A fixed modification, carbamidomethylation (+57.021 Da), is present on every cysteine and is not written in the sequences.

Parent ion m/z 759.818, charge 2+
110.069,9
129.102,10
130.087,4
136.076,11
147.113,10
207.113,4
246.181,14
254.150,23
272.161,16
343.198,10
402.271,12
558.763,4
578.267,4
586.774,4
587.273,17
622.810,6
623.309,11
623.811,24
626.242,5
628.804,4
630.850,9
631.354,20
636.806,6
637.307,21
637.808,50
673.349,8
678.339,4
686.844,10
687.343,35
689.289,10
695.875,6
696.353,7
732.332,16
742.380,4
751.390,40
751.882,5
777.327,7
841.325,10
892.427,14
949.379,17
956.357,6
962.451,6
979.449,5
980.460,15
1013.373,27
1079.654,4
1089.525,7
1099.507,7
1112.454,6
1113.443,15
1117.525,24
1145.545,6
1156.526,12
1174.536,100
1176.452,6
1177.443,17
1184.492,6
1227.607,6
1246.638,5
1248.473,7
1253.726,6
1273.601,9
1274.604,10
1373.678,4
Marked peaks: 626.242 is y5, 841.325 is y7, 956.357 is y8, 1013.373 is y9, 1176.452 is y10, 272.161 is b3, 343.198 is b4, 777.327 is y7-64, 949.379 is y9-64, 254.150 is b3-18, 136.076 is immonium Y
Top candidate: ASLAYGDSQCM(ox)GSR
Chance of being right: 85%
Alternatives: -
Modifications: oxidation on M11
Molecular formula: C59H95N19O24S2
Matched intensity: 17%
Bonds covered: 6 of 13
Protein match: AMP-dependent synthetase/ligase domain-containing protein (SMACR_01764, A0A8S9A0U6)
Residues: 73-86
Observed mass: 1517.621 Da
Specificity: one end was not made by the enzyme
Order taken from the database: A1-L3, S8-Q9, C10-R14

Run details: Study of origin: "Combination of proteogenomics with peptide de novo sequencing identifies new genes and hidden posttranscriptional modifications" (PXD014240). In terms of species, the sample is from Sordaria macrospora. Conditions of this sample: strain: R19027 (wild type); genotype: wild type; genome: PRJNA391581; material: mycelium; time: 7 days; medium: BMM liquid medium; method: trypsin digestion, pH 8. Protein cleavage by trypsin.